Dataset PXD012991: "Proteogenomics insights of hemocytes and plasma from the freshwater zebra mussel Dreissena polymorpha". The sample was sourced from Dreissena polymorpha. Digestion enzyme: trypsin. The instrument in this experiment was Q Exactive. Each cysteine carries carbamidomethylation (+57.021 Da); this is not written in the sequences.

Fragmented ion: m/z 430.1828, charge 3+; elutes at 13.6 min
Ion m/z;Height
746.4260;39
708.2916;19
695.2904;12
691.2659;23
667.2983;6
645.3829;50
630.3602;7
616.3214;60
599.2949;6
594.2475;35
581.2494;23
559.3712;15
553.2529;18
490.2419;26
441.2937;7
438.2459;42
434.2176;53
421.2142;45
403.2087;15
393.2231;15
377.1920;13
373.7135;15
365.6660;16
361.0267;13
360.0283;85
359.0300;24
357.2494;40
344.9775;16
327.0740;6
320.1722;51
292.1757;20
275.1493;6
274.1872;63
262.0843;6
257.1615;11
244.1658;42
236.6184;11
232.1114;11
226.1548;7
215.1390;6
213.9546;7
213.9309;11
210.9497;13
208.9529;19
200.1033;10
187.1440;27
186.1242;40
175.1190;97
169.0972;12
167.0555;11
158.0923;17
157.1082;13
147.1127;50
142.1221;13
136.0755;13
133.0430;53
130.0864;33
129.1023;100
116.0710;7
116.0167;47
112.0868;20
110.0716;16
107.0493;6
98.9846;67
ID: RYTCNCCVR 99%
Formula: C49H81N19O16S3; Monoisotopic mass: 1287.5271 Da; Matched intensity: 37%; Bond coverage: 7 of 8; Protein match: DUF4773 domain-containing protein (DPMN_036378, A0A9D4RLE8); Protein's organism: Dreissena polymorpha; Precursor neutral mass: 1287.527 Da; Order taken from the database: R1-Y2
Fragment annotation:
immonium R-NH3	112.0868
immonium C(cam)	133.0430
immonium Y	136.0755
y1-H2O	157.1082
y1-NH3	158.0923
y1	175.1190
y2-NH3	257.1615
y2	274.1872
a2	292.1757
b2	320.1722
a3	393.2231
b3-H2O	403.2087
b3	421.2142
y3	434.2176
a4	553.2529
b4	581.2494
y4	594.2475
a5	667.2983
y5-NH3	691.2659
b5	695.2904
y5	708.2916